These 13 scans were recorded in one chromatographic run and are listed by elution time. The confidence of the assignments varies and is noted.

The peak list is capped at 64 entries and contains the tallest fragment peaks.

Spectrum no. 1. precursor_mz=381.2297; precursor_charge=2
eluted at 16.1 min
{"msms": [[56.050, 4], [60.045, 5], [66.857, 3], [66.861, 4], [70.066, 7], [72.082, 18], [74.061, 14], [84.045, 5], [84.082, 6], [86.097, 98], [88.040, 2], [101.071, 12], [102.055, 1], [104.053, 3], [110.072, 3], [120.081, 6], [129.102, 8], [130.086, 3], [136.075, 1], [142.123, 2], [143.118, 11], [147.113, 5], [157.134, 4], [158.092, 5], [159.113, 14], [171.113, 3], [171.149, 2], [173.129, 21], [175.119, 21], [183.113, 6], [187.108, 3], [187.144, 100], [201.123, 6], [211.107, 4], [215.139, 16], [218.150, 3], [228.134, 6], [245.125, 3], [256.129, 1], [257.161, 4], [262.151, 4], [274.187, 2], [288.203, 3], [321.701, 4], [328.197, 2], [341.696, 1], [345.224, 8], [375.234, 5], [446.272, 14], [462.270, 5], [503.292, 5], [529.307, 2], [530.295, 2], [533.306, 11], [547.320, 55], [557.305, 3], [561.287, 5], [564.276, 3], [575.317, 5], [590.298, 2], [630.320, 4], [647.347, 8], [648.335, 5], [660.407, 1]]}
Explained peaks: a2 = 187.144, imm. L/I = 86.097, y5 = 547.320, y1 = 175.119, imm. V = 72.082, b2 = 215.139, a1 = 74.061, y4 = 446.272, int. AV-CO = 143.118, y3 = 345.224, y1-NH3 = 158.092, y2-NH3 = 257.161, y6-H2O(2+) = 321.701, int. AV = 171.113, y3-NH3 = 328.197, y5-NH3 = 530.295, y2 = 274.187, y5-H2O = 529.307, y6 = 660.407
Ranking:
* TLTTAVR: 95%
Calculated monoisotopic mass: 760.4443 Da | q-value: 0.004 | Order not shown by the fragments: none
Looks chimeric with: LNASISR, 2+, precursor 380.72. Ions: b2 = 228.134, y2 = 262.151, y3 = 375.234, y4 = 462.270, y5 = 533.306, y6 = 647.347

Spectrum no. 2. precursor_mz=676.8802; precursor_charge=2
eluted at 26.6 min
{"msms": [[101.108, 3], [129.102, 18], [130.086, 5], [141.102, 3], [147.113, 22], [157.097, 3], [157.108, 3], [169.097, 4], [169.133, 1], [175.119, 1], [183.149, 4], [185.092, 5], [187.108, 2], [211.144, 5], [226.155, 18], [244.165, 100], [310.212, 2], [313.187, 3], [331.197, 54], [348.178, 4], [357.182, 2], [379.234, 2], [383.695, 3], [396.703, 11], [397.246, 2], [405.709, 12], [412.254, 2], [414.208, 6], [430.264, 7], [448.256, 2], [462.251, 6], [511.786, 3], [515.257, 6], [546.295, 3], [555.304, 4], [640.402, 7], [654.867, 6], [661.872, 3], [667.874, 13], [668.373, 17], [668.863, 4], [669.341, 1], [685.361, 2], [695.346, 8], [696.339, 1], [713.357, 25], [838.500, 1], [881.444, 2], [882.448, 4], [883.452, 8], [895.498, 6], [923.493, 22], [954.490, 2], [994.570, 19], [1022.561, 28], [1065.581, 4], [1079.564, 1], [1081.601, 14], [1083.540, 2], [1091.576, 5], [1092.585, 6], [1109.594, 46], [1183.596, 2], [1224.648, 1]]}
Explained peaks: y2 = 244.165, y3 = 331.197, b11 = 1109.594, b10 = 1022.561, b7 = 713.357, b9 = 923.493, y1 = 147.113, a10 = 994.570, y2-H2O = 226.155, y1-H2O = 129.102, precursor-NH3(2+) = 668.373, a11 = 1081.601, precursor-H2O(2+) = 667.874, b8(2+) = 405.709, b8-H2O(2+) = 396.703, b7-H2O = 695.346, y6 = 640.402, y4 = 430.264, a9 = 895.498, b4 = 414.208, b5 = 515.257, b11-H2O+i = 1092.585, b9(2+) = 462.251, b11-H2O = 1091.576, y1-NH3 = 130.086, int. SP = 185.092, int. PL = 211.144, int. VS-H2O = 169.097, int. PL-CO = 183.149, b11(2+) = 555.304, b7-H2O(2+) = 348.178, y3-H2O = 313.187, int. SP-CO = 157.097, b11-H2O(2+) = 546.295, imm. K = 101.108, b10(2+) = 511.786, b7(2+) = 357.182, a7 = 685.361, int. PLVS = 397.246, int. PLV = 310.212, y4-H2O = 412.254, int. VS = 187.108, y8 = 838.500
Ranking:
* RGAETPTPLVSPK: 90%
Calculated monoisotopic mass: 1351.7460 Da | Order not shown by the fragments: R1-E4, P6-T7

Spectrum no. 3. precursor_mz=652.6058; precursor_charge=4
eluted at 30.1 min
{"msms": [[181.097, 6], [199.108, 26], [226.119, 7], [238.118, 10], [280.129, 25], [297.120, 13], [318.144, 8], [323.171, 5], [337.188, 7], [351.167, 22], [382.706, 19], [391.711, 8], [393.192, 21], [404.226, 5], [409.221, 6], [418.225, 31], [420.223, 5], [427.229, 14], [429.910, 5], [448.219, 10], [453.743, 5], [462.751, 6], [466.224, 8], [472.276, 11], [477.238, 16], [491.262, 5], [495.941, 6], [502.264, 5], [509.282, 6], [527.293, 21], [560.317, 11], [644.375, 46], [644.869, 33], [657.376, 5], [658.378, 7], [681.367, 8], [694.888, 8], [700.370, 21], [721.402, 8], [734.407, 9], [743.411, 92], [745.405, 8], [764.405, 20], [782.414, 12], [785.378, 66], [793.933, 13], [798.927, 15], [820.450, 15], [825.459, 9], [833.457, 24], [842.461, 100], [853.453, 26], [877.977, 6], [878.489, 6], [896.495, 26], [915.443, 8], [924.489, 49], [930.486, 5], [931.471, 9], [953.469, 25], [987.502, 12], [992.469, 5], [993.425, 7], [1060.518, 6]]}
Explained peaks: y16(2+) = 842.461, y14(2+) = 743.411, b10 = 924.489, b9-H2O(2+) = 418.225, a10 = 896.495, b9 = 853.453, int. TP = 199.108, y16-H2O(2+) = 833.457, b15-H2O(2+) = 700.370, b5 = 527.293, b8-H2O = 764.405, b8-H2O(2+) = 382.706, b9(2+) = 427.229, y15(2+) = 793.933, b8 = 782.414, y10(2+) = 560.317, y14-H2O(2+) = 734.407, a9 = 825.459, b8(2+) = 391.711, y13(2+) = 694.888, b7 = 681.367, b5-H2O = 509.282, y17(2+) = 877.977, b10(2+) = 462.751, y14(3+) = 495.941, b4-NH3 = 409.221, int. TP-H2O = 181.097, b11-H2O(2+) = 502.264, y7-NH3(2+) = 404.226, y12(3+) = 429.910, b10-H2O(2+) = 453.743
Ranking:
* RPATTPGTAAPTPTPAPTPRPTPTPR: 90%
Calculated monoisotopic mass: 2606.3929 Da | Order not shown by the fragments: R1-T5, P6-G7, P15-A16, P17-R26

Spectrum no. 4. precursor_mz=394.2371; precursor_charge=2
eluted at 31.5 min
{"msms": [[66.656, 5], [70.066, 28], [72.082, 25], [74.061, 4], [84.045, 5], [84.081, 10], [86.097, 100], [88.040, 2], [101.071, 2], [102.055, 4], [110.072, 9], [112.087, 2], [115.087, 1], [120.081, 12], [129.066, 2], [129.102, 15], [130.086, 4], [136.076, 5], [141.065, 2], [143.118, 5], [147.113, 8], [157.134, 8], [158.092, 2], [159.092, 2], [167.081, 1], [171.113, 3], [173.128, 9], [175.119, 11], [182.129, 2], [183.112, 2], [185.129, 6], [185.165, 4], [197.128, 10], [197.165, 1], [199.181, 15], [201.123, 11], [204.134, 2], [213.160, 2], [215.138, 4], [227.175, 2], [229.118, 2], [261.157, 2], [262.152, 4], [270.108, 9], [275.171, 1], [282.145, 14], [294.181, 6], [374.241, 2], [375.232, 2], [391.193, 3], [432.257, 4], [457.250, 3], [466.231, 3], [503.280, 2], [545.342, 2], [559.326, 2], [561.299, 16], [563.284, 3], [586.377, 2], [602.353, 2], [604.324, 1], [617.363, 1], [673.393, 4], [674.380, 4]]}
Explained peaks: imm. L/I = 86.097, y5 = 561.299, a2 = 199.181, y1 = 175.119, imm. E-H2O = 84.045, y6 = 674.380, imm. E = 102.055, y2 = 262.152, y3 = 391.193, y1-NH3 = 158.092, b2 = 227.175, imm. R-NH3 = 112.087
Ranking:
* LIGIESR: 35%
* LLAVDTR: 15%
* LIADSLR: 10%

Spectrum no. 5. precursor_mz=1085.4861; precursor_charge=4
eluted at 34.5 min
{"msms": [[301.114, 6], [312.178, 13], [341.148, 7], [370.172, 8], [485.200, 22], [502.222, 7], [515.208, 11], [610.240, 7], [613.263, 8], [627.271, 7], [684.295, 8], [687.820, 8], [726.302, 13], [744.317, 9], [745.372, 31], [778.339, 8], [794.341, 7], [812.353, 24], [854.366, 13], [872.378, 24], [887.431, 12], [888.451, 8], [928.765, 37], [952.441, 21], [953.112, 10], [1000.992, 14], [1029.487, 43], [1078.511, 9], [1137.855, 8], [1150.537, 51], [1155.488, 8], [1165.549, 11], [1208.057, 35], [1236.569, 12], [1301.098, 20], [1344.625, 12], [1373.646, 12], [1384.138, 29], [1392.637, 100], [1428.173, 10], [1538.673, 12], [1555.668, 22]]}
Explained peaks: y7-H2O = 872.378, y29(2+) = 1555.668, y12-NH3 = 1344.625, y20-NH3(2+) = 1078.511
Ranking:
* EEM[Oxidation]EQNPLLEQPDEQAPGDVGDKEPGEASLEADNM[Oxidation]ELPR: 35%

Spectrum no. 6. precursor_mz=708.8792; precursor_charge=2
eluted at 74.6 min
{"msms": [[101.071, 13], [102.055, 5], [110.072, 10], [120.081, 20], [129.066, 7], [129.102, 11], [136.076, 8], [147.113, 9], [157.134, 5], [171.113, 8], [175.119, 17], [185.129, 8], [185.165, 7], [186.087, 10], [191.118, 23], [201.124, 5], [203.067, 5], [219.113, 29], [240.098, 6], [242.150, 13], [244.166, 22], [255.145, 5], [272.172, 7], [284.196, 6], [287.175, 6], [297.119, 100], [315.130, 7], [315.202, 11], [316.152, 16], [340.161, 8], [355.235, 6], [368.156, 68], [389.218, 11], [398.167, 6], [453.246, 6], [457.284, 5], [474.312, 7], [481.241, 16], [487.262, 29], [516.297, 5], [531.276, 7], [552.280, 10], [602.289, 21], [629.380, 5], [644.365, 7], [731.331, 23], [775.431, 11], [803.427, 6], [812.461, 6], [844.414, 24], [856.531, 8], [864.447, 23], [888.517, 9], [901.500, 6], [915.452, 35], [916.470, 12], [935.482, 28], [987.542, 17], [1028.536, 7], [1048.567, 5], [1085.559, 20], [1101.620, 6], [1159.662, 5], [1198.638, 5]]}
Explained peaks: y9 = 915.452, b2 = 219.113, y5 = 487.262, y8 = 844.414, y7 = 731.331, a2 = 191.118, y6 = 602.289, y11 = 1085.559, imm. F = 120.081, y1 = 175.119, int. GLA = 242.150, b4 = 389.218, y2 = 272.172, y10 = 1028.536, int. LGLA = 355.235, int. LGL = 284.196, imm. E = 102.055, y2-NH3 = 255.145, y12 = 1198.638
Ranking:
* AFLGLALEDGASPR: 90%
Calculated monoisotopic mass: 1415.7409 Da | Order not shown by the fragments: A1-F2, G10-S12

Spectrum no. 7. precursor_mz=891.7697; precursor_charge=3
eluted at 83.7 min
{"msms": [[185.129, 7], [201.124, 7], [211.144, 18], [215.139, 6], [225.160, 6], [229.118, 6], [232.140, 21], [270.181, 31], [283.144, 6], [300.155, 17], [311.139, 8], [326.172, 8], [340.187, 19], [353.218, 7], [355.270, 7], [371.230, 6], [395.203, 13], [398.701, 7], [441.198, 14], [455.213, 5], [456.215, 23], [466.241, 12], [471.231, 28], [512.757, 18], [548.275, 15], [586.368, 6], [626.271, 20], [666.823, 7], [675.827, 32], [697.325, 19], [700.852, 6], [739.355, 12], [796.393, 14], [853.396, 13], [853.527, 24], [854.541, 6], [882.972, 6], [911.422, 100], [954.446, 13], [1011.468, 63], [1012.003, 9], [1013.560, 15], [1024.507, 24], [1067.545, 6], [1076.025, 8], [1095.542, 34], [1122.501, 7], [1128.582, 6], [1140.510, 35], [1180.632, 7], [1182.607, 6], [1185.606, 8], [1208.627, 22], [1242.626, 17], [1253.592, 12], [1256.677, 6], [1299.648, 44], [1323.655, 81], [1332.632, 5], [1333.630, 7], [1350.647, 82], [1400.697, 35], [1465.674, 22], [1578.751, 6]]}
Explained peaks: b9 = 911.422, y12 = 1350.647, b13 = 1323.655, y9 = 1011.468, y10 = 1140.510, b11 = 1095.542, y12(2+) = 675.827, b5 = 471.231, b10 = 1024.507, b9(2+) = 456.215, y13 = 1465.674, b12 = 1208.627, y2 = 232.140, y5 = 626.271, b7 = 697.325, int. PLE = 340.187, b10(2+) = 512.757, int. PL = 211.144, int. DIA = 300.155, b11(2+) = 548.275, b8 = 796.393, int. PEVD = 441.198, y8 = 954.446, y7 = 853.396, y3 = 395.203, y6 = 739.355, y4 = 466.241, y11 = 1253.592, int. PEV = 326.172, a12 = 1180.632, int. EV-CO = 201.124, y10-H2O = 1122.501, y12-NH3 = 1333.630, y12-H2O(2+) = 666.823, int. IA = 185.129, b8(2+) = 398.701, int. EV = 229.118, y14 = 1578.751, a11 = 1067.545, y12-H2O = 1332.632, int. DPLE = 455.213
Ranking:
* RGEGAPEVDIALDPLEGTNLC[Carbamidomethyl]AYGR: 90%
Calculated monoisotopic mass: 2672.2864 Da | Order not shown by the fragments: R1-A5, P6-E7, G24-R25
Looks chimeric with: LGVLTGGGDC[Carbamidomethyl]PGLNALIR, 2+, precursor 891.98. Ions: b3 = 270.181, y5 = 586.368, y8 = 853.527, y9 = 1013.560, y10 = 1128.582, y11 = 1185.606, y12 = 1242.626, y13 = 1299.648, y14 = 1400.697

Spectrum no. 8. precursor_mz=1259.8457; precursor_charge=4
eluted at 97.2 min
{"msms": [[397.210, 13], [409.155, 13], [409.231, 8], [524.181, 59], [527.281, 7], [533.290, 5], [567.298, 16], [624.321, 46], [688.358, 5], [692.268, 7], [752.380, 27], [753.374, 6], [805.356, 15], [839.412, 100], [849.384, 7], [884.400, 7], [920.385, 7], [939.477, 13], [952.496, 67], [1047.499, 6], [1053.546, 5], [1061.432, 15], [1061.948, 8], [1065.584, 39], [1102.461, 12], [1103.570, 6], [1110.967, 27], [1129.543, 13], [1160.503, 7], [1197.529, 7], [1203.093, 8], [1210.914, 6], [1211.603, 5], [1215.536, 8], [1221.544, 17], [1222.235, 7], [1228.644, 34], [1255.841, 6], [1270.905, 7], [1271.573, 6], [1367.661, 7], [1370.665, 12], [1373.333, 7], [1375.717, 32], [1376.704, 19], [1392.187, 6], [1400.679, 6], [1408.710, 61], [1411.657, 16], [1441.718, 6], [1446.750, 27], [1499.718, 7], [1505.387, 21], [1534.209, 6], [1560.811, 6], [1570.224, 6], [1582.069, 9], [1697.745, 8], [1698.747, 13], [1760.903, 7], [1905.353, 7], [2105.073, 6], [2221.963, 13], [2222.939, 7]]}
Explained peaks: nothing assigned
Ranking: unidentified

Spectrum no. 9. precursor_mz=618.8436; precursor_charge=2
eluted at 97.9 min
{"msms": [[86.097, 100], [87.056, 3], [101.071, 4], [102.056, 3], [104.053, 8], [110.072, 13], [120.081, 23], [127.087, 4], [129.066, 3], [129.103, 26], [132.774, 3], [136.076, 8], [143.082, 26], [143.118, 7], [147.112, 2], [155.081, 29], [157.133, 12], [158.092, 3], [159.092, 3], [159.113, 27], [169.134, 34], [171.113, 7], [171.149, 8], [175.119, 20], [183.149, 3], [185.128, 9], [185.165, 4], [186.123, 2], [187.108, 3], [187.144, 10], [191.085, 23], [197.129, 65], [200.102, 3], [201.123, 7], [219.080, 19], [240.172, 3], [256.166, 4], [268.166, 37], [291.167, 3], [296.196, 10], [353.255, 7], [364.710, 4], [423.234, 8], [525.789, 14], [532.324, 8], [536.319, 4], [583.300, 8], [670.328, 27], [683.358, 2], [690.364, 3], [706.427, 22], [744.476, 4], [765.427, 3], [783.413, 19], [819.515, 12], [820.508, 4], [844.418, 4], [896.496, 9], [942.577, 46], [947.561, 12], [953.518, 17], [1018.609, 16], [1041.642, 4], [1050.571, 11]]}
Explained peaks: imm. L/I = 86.097, int. PGL = 268.166, a2 = 159.113, y5 = 670.328, imm. F = 120.081, y1 = 175.119, y6 = 783.413, y8 = 953.518, y9(2+) = 525.789, y9 = 1050.571, y7 = 896.496, y4 = 583.300, a3 = 256.166, b2 = 187.108, imm. N = 87.056, y1-NH3 = 158.092
Ranking:
* SVPGLLSFFNR: 90%
Calculated monoisotopic mass: 1235.6663 Da | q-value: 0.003 | Order not shown by the fragments: S1-V2, F8-N10
Looks chimeric with: SMAGALGLLFTR, 2+, precursor 618.84. Ions: b2 = 219.080, y3 = 423.234, y4 = 536.319, y6 = 706.427, y9 = 947.561, y10 = 1018.609

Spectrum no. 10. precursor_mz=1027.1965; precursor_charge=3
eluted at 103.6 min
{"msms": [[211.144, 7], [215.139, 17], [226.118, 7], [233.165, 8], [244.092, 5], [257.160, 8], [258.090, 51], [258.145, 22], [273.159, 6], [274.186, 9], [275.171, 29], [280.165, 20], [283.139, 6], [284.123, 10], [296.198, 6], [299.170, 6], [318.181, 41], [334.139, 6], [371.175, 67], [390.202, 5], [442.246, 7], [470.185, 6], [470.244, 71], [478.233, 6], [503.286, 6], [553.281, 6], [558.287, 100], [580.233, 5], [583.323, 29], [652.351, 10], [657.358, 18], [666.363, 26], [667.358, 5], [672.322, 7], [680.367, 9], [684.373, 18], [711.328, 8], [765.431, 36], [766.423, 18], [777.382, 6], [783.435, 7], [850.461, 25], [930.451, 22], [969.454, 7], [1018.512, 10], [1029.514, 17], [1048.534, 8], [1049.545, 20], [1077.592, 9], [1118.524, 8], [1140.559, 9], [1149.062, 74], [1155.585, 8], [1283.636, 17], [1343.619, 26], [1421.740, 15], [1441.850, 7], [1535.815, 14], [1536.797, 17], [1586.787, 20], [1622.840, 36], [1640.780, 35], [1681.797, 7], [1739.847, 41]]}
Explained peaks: y5 = 558.287, y23(2+) = 1149.062, b4 = 470.244, b3 = 371.175, b2 = 258.090, int. IGF = 318.181, b7-H2O = 765.431, y2 = 275.171, b5 = 583.323, b6-H2O = 666.363, y2-NH3 = 258.145, y15 = 1586.787, b6 = 684.373, y6 = 657.358, y12 = 1283.636, int. LT = 215.139, y9 = 1018.512, int. PGE = 284.123, y23-NH3(2+) = 1140.559, y10 = 1155.585, b10-H2O = 1048.534, y2-H2O = 257.160, b7 = 783.435, a4 = 442.246, int. PGEGE = 470.185, int. GAIG = 299.170, int. VVP = 296.198, int. DQ = 244.092, y3 = 390.202
Ranking:
* PC[Carbamidomethyl]LVLTVPGEGEGAIGFVGAHFDVVPADQK: 90%
Calculated monoisotopic mass: 3078.5485 Da | Order not shown by the fragments: P1-C2, P8-I15, G16-V18, G19-A20, F22-V24, P26-A27, Q29-K30

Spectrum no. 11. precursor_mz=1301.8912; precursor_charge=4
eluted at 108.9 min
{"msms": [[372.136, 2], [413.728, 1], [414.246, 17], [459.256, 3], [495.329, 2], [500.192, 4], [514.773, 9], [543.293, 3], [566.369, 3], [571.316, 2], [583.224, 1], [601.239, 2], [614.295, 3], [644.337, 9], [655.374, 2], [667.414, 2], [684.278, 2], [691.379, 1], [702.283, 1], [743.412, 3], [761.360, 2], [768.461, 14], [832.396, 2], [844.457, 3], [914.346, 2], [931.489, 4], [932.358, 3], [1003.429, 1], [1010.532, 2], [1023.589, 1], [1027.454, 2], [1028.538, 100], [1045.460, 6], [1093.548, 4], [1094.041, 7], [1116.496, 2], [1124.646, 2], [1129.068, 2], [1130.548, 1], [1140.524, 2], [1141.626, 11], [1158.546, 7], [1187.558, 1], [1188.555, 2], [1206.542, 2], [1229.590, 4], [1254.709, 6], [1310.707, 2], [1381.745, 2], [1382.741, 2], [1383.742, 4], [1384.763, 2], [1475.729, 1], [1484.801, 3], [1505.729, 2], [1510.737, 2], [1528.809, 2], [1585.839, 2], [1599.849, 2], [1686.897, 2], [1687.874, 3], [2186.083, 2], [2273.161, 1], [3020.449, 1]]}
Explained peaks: nothing assigned
Ranking: unknown

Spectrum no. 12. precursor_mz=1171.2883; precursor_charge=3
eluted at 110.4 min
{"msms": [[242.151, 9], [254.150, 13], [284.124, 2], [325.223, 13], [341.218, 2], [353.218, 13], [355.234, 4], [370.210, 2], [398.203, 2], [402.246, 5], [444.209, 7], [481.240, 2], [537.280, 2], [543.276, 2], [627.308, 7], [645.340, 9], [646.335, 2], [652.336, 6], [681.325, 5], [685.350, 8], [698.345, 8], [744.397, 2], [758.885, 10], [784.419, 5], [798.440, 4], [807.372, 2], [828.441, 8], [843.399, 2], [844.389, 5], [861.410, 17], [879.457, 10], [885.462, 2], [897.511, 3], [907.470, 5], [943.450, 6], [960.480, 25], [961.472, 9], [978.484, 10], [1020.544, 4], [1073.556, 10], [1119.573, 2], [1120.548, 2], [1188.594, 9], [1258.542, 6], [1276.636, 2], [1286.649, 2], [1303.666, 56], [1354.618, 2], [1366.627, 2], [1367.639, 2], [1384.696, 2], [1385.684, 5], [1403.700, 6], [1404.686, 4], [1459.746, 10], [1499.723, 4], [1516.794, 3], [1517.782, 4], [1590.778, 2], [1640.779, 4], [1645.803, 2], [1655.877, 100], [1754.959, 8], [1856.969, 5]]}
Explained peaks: y17 = 1655.877, y13 = 1303.666, b9 = 960.480, b8 = 861.410, int. VPVG = 353.218, int. PVG = 254.150, y15 = 1459.746, b10 = 1073.556, b11 = 1188.594, int. QL = 242.151, y7 = 645.340, y18 = 1754.959, y17(2+) = 828.441, b7 = 698.345, b6 = 627.308, int. LDSQ = 444.209, y13(2+) = 652.336, b9-NH3 = 943.450, b13 = 1403.700, b8-NH3 = 844.389, y9 = 907.470, y4 = 402.246, b17 = 1856.969, b7-NH3 = 681.325, b13-H2O = 1385.684, y10 = 1020.544, b14-NH3 = 1499.723, int. LQL = 355.234, y8 = 744.397, b5-H2O = 481.240, int. QLV = 341.218, b8-H2O = 843.399, y14-H2O = 1384.696, b4 = 398.203, int. PGE = 284.124, y13-NH3 = 1286.649, a4 = 370.210
Ranking:
* PVSNTQAYVLDSQLQLVPVGVPGELYVGGEGLGR: 90%
Calculated monoisotopic mass: 3510.8358 Da | Order not shown by the fragments: P1-N4, T5-Q6, S12-Q13, L14-L16, P18-V19, G20-V21, P22-E24, G28-E30, G31-R34

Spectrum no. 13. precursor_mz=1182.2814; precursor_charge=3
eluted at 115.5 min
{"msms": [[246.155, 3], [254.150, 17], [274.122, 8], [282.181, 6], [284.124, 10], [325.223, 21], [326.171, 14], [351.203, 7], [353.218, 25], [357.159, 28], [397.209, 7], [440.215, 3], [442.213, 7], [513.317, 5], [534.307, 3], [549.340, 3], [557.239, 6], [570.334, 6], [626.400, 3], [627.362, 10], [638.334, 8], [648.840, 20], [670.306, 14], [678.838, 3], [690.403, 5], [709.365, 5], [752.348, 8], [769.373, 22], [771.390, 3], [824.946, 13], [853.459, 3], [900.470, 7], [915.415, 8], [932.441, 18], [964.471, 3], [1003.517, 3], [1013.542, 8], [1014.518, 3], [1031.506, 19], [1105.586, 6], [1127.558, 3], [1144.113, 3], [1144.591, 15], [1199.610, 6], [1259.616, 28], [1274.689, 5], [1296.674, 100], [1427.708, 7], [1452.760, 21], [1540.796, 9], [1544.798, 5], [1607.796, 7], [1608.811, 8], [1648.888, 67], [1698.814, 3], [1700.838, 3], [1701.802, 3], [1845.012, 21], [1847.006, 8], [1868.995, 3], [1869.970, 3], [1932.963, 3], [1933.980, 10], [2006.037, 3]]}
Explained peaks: y13 = 1296.674, y17 = 1648.888, int. C[Carbamidomethyl]PV = 357.159, b11 = 1259.616, int. VPVG = 353.218, b7 = 769.373, y19 = 1845.012, y15 = 1452.760, y13(2+) = 648.840, b9 = 1031.506, b8 = 932.441, int. PVG = 254.150, b10 = 1144.591, b6 = 670.306, b3 = 326.171, y17(2+) = 824.946, int. DPA = 284.124, y7 = 627.362, b14 = 1540.796, b8-NH3 = 915.415, b7-NH3 = 752.348, int. PALC[Carbamidomethyl]PV = 638.334, int. LC[Carbamidomethyl] = 274.122, y10 = 1013.542, int. PALC[Carbamidomethyl] = 442.213, y9 = 900.470, int. LDPA = 397.209, b13 = 1427.708, int. PAL = 282.181, y12 = 1199.610, y6 = 570.334, int. PGELC[Carbamidomethyl] = 557.239, y30-NH3(2+) = 1544.798, y5 = 513.317, b15 = 1700.838, a9 = 1003.517, int. PVPVGV = 549.340, b4 = 440.215, y2 = 246.155, b10-NH3 = 1127.558
Ranking:
* PIDNTEVYVLDPALC[Carbamidomethyl]PVPVGVPGELC[Carbamidomethyl]LGGPGLAR: 90%
Calculated monoisotopic mass: 3543.8106 Da | Order not shown by the fragments: P1-D3, T5-E6, P12-A13, P16-V17, P18-V19, G20-V21, G23-E24, C26-L27, P30-L32, A33-R34

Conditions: The biological source of the sample is Myxococcus xanthus DK 1622. The study asks how PilY1 and four minor pilins contribute to type IVa pilus extension in Myxococcus xanthus. Label-free proteomics was used on whole-cell extracts of cells grown on CTT agar and on pull-downs of tagged PilY1.3 or PilW3 against tagged GFP controls, to find interaction partners within the pilus machine. Recorded for this sample: strain: DK1622 derivative. Enzymatic digestion was performed using trypsin. Acquisition was done on Q Exactive.